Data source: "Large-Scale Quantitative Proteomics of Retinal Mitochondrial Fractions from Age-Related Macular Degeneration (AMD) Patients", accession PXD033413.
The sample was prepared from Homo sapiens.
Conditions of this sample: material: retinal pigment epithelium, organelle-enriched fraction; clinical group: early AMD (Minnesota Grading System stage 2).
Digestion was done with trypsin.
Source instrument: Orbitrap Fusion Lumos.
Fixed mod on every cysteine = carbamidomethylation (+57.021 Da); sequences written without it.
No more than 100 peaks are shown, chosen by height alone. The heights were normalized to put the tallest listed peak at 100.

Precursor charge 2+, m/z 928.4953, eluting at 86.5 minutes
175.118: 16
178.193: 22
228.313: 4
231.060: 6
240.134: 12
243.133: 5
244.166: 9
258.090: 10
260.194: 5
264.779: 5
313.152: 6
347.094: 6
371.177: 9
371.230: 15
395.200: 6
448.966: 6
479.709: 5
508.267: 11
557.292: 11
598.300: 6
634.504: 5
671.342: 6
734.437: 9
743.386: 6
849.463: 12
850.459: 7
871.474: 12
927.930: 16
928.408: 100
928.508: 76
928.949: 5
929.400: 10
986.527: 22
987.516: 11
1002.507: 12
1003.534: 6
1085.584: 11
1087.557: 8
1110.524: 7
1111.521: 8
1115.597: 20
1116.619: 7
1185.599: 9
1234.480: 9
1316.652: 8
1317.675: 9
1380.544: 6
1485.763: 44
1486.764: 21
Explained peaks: 175.118 y1; 871.474 y7; 1002.507 y8; 1115.597 y9; 1485.763 y12; 743.386 y12++; 371.230 b3; 240.134 b2-H2O; 598.300 b10-H2O++; 371.177 int LPC; 1486.764 y12 isotope
Suggested sequence: EKLPCILMNNVQQLR (confidence 90%)
Elemental formula: C79H138N24O23S2; Theoretical neutral mass: 1854.9808 Da; Mass error: -2.6 ppm; Explained intensity: 26%; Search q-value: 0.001; Neutral mass: 1854.976 Da; Order not fixed by the main ion series: E1-L3, P4-I6, N9-L14